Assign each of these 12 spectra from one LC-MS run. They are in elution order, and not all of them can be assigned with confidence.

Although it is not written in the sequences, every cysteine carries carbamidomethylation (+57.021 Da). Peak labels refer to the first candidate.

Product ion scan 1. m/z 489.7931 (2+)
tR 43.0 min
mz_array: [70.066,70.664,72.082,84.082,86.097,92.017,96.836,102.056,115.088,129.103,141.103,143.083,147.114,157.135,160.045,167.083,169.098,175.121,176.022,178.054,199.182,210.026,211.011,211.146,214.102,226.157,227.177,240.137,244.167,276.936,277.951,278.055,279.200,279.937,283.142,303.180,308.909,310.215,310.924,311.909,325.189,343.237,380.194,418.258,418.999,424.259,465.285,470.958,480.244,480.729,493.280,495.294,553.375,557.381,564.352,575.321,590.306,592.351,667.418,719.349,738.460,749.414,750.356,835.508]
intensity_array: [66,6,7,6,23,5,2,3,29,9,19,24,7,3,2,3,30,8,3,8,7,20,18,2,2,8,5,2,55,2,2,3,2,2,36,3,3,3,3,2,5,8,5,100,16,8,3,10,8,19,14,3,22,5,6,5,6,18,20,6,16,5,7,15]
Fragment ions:
147.114,y1 +K
244.167,y2 +P
343.237,y3 +V
553.375,y5 +PI
667.418,y6 +N
738.460,y7 +A
835.508,y8 +P
418.258,y8++
143.083,b2 +AA
240.137,b3 +P
129.103,y1-H2O
226.157,y2-H2O
115.088,a2
141.103,int(AP-CO)
169.098,int(AP)
211.146,int(PI)
283.142,int(PAN)
310.215,int(PIV)
325.189,int(NPI)
380.194,int(PANP)
424.259,int(NPIV)
493.280,int(PANPI)
592.351,int(PANPIV)
70.066,immonium P
72.082,immonium V
84.082,immonium K-NH3
86.097,immonium L/I
Top candidate: AAPANPIVPK at M+1
Certainty: 99%

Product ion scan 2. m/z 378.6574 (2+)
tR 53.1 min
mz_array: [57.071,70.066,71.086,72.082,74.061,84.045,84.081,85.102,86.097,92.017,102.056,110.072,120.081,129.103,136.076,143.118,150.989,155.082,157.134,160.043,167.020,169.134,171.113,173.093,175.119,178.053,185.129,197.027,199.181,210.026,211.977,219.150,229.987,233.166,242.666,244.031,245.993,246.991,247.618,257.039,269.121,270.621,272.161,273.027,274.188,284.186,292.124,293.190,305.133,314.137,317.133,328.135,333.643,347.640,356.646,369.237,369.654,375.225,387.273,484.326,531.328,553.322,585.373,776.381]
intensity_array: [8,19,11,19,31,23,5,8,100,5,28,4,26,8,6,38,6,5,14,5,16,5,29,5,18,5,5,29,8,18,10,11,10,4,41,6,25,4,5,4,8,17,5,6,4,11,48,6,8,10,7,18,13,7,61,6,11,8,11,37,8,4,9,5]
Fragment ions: none made
Top candidate: not identified

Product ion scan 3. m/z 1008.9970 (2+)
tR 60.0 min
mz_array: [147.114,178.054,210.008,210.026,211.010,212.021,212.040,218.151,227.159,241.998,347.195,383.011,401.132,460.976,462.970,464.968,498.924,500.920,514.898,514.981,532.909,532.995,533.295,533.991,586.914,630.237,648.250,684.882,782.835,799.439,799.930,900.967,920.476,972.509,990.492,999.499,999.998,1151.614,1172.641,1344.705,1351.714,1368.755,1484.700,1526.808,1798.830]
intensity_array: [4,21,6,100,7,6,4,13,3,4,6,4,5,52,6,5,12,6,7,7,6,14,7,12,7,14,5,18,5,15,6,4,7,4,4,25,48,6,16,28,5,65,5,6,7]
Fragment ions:
147.114,y1 +K
218.151,y2 +A
347.195,y3 +E
533.295,y5 +SV
972.509,y9
1172.641,y11 +TV
1368.755,y13 +PV
684.882,y13++
1526.808,y15 +GT
799.439,y16++ +A
648.250,b7
1798.830,b18
1351.714,y13-NH3
401.132,b4-H2O
630.237,b7-H2O
999.499,p-H2O++
999.998,p-NH3++
Top candidate: ESSDAGTPVTVARPDSVEAK at M+1
Certainty: 90%

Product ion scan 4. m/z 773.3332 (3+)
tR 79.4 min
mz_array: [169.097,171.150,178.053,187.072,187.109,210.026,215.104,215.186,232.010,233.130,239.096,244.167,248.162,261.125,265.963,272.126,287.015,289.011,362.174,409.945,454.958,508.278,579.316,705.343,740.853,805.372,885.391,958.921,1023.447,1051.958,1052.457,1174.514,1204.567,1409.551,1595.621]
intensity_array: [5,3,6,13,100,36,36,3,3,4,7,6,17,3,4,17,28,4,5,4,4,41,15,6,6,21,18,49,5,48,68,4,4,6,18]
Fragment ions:
248.162,y2 +TK
508.278,y4 +PY
579.316,y5 +A
740.853,y13++
805.372,y14++ +E
885.391,y15++ +C
958.921,y16++ +F
1023.447,y17++ +E
1051.958,y18++ +G
215.104,b2 +DV
272.126,b3 +G
187.109,a2
169.097,int(AP)
187.072,int(GE)
233.130,int(PY-CO)
261.125,int(PY)
362.174,int(PYT)
1052.457,y18++ isotope
Top candidate: DVGEFCEANRGDEQMAPYTK at M+1
Certainty: 90%

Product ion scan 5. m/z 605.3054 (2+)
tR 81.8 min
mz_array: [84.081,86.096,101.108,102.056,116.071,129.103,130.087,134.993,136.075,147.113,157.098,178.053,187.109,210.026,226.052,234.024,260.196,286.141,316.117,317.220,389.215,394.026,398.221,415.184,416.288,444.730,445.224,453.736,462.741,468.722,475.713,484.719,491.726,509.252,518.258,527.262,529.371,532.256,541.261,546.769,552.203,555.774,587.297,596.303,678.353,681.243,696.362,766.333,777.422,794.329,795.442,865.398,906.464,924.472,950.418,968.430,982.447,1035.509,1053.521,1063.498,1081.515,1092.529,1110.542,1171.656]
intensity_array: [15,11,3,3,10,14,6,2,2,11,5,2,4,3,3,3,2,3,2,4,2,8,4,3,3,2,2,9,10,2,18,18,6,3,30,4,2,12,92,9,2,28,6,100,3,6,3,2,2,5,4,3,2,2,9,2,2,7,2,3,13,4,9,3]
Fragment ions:
147.113,y1 +K
260.196,y2 +I
317.220,y3 +G
416.288,y4 +V
529.371,y5 +I
696.362,y6 +E(ca)
795.442,y7 +V
398.221,y7++
924.472,y8 +E
462.741,y8++
1053.521,y9 +E
527.262,y9++
1110.542,y10 +G
555.774,y10++
157.098,b2 +VG
286.141,b3 +E
415.184,b4 +E
681.243,b6 +VE(ca)
794.329,b7 +I
950.418,b9 +VG
1063.498,b10 +I
130.087,y1-NH3
678.353,y6-H2O
777.422,y7-H2O
389.215,y7-H2O++
906.464,y8-H2O
453.736,y8-H2O++
1035.509,y9-H2O
518.258,y9-H2O++
1092.529,y10-H2O
546.769,y10-H2O++
129.103,a2
766.333,a7
596.303,p-H2O++
316.117,int(GEE)
84.081,immonium K-NH3
86.096,immonium L/I
101.108,immonium K
102.056,immonium E
Top candidate: VGEEVEIVGIK, carrying a calcium ion in place of two protons (+37.947 Da) at an undetermined site
Certainty: 90%

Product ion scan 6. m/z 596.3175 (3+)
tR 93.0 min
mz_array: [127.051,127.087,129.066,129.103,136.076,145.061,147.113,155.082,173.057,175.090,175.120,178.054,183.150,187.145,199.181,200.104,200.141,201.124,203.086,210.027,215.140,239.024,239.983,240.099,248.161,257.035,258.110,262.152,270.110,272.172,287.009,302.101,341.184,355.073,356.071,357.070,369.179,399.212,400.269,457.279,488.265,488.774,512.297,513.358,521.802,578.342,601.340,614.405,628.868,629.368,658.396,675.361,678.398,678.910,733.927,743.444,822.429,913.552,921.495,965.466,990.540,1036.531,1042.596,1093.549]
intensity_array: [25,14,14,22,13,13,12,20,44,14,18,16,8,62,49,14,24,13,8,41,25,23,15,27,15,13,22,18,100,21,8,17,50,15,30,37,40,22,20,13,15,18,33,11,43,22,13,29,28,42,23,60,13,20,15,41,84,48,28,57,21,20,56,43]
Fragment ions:
175.120,y1 +R
272.172,y2 +P
400.269,y3 +K
513.358,y4 +I
614.405,y5 +T
743.444,y6 +E
913.552,y8 +GL
457.279,y8++
1042.596,y9 +E
521.802,y9++
578.342,y10++ +I
628.868,y11++ +T
678.398,y12++ +V
173.057,b2 +GD
302.101,b3 +E
733.927,y13-NH3++
145.061,a2
629.368,y11++ isotope
Top candidate: GDEQVTIEGLETIKPR at M+2
Certainty: 95%

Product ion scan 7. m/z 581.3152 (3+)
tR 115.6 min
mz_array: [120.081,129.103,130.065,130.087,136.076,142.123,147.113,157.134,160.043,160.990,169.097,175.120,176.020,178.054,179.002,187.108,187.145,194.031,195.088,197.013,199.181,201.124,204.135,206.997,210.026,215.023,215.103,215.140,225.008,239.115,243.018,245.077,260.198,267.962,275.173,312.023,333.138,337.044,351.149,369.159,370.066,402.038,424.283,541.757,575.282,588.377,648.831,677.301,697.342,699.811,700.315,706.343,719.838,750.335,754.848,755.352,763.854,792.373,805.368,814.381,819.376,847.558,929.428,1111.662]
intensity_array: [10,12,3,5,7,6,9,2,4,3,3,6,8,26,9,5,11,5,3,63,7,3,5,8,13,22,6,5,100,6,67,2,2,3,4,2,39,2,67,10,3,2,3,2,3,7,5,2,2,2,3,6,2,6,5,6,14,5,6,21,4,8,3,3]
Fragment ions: none made
Top candidate: none found

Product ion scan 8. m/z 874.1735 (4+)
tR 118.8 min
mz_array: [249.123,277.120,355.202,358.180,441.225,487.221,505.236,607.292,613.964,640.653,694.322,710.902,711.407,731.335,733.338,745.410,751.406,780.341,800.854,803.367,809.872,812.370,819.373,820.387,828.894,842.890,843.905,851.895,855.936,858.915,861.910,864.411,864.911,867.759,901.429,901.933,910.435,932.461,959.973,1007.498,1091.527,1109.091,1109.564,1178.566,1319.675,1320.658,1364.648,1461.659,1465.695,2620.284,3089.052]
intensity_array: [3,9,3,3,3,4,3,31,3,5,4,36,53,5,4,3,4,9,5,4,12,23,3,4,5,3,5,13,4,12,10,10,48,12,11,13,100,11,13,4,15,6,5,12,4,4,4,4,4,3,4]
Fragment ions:
441.225,y3 +EHR
780.341,y6 +SHD
1091.527,y9 +PTL
1178.566,y10 +S
1364.648,y12 +GE
1465.695,y13 +T
733.338,y13++
812.370,y15++ +GT
861.910,y16++ +V
910.435,y17++ +P
607.292,y17+++
959.973,y18++ +V
277.120,b2 +EF
505.236,b4 +VE
819.373,b6 +WQ
932.461,b7 +I
1461.659,b13
803.367,y15-H2O++
901.429,y17-H2O++
901.933,y17-NH3++
1007.498,y19-H2O++
358.180,b3-H2O
487.221,b4-H2O
249.123,a2
355.202,int(PVGT)
Top candidate: EFVEWQIAEGTNGLVPVGTTGESPTLSHDEHR at M+1
Certainty: 90%

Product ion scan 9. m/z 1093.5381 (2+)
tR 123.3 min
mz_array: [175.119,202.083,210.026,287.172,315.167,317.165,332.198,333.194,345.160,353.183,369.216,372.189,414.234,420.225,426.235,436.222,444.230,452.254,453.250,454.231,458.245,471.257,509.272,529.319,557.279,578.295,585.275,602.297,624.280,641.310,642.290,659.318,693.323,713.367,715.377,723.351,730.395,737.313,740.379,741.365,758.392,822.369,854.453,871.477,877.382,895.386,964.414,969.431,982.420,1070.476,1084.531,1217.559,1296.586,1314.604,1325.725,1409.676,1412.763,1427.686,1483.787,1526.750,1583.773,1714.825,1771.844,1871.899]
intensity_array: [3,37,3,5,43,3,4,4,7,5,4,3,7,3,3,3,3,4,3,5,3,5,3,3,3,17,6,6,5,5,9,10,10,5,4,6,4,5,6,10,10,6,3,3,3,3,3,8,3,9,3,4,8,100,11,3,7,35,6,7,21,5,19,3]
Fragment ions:
333.194,y2 +WK
420.225,y3 +S
578.295,y5 +GT
693.323,y6 +D
822.369,y7 +E
969.431,y8 +F
1070.476,y9 +T
1217.559,y10 +F
1314.604,y11 +P
1427.686,y12 +I
1526.750,y13 +V
1583.773,y14 +G
1714.825,y15 +M
1771.844,y16 +G
202.083,b2 +SN
315.167,b3 +L
414.234,b4 +V
471.257,b5 +G
602.297,b6 +M
659.318,b7 +G
758.392,b8 +V
871.477,b9 +I
1296.586,y11-H2O
1409.676,y12-H2O
453.250,b5-H2O
454.231,b5-NH3
585.275,b6-NH3
641.310,b7-H2O
642.290,b7-NH3
740.379,b8-H2O
741.365,b8-NH3
854.453,b9-NH3
287.172,a3
730.395,a8
1084.531,p-NH3++
345.160,int(VGMG)
737.313,int(PFTFED)
Top candidate: SNLVGMGVIPFTFEDGTSWK at M+1
Certainty: 99%

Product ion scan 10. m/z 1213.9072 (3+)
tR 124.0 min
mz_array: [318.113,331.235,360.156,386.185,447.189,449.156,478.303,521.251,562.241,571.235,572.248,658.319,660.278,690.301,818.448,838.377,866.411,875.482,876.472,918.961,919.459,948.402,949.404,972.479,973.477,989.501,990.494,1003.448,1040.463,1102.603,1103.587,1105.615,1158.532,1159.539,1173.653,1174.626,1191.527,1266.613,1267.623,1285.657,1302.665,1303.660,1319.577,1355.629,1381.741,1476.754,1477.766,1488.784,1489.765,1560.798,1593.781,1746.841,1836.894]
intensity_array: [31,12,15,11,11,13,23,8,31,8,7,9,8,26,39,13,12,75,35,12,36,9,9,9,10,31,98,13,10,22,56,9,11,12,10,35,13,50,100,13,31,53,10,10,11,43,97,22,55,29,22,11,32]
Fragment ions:
331.235,y3 +IAK
478.303,y4 +F
818.448,y7 +PQD
990.494,y9 +N(deam)G
1103.587,y10 +L
1174.626,y11 +A
1303.660,y12 +E
1489.765,y14 +SV
1560.798,y15 +A
318.113,b3 +AMD
449.156,b4 +M
562.241,b5 +I
690.301,b6 +Q
1003.448,b9 +GQQ
1191.527,b11 +TS
1319.577,b13 +GA
972.479,y9-H2O
1285.657,y12-H2O
386.185,int(AQW)
973.477,y9-H2O isotope
Top candidate: AMDMIQGQQTSGACTIAQWASVEALN(deam)GPQDFIAK at M+1
Certainty: 90%

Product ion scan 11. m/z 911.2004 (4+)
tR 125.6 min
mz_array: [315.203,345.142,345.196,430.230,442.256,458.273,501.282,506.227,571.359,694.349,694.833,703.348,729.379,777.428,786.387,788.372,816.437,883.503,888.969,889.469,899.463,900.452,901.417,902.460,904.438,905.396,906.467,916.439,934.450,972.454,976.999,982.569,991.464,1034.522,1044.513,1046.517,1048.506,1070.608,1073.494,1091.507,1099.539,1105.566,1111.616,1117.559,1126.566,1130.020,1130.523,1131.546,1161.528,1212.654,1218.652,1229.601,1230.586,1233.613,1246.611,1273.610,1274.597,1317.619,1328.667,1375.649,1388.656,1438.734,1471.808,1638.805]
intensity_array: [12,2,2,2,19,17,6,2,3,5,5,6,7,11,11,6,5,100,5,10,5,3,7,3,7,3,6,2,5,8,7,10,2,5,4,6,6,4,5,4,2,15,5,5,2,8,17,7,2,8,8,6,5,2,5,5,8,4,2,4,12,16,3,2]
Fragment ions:
315.203,y3 +PAK
430.230,y4 +D
777.428,y7 +PHL
906.467,y8 +E
1034.522,y9 +Q
1105.566,y10 +A
1218.652,y11 +L
1438.734,y13 +GY
976.999,y19++
1126.566,y21++ +WL
1044.513,b9
1131.546,b10 +S
1317.619,b12 +GE
1388.656,b13 +A
694.833,b13++
1117.559,y21-H2O++
1246.611,y24-NH3++
345.142,int(SGEA)
Top candidate: IMAGLDKEWSGEAWLADGATVGYLAQEPHLDPAK at M+2
Certainty: 90%

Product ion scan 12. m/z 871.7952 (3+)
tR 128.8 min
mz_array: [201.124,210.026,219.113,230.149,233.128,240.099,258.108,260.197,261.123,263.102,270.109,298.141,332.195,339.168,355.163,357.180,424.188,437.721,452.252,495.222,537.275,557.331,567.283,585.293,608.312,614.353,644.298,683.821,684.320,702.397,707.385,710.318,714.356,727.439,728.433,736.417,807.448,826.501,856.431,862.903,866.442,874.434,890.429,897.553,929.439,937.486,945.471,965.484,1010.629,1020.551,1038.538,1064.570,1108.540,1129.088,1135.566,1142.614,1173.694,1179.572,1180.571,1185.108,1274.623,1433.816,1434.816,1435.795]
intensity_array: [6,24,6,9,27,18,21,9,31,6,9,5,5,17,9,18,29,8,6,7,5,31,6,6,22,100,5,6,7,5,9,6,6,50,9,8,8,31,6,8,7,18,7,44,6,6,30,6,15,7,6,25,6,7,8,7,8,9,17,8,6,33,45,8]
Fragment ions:
260.197,y2 +LK
557.331,y5 +PAE
614.353,y6 +G
727.439,y7 +I
826.501,y8 +V
897.553,y9 +A
1010.629,y10 +I
1173.694,y11 +Y
1433.816,y13 +PY
258.108,b2 +EQ
357.180,b3 +V
585.293,b5 +ID
874.434,b8 +FAA
945.471,b9 +A
1108.540,b10 +Y
1179.572,b11 +A
240.099,b2-H2O
339.168,b3-H2O
452.252,b4-H2O
567.283,b5-H2O
714.356,b6-H2O
856.431,b8-H2O
219.113,int(FA)
233.128,int(PY-CO)
261.123,int(PY)
263.102,int(DF)
298.141,int(PAE)
355.163,int(GPAE)
424.188,int(PYY)
495.222,int(YAPY)
537.275,int(PYYI)
608.312,int(PYYIA)
1180.571,b11 isotope
1434.816,y13 isotope
Top candidate: EQVIDFAAAYAPYYIAVIGPAELK at M+1
Certainty: 99%

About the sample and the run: For digestion, trypsin was used. Instrument for these spectra: Q Exactive.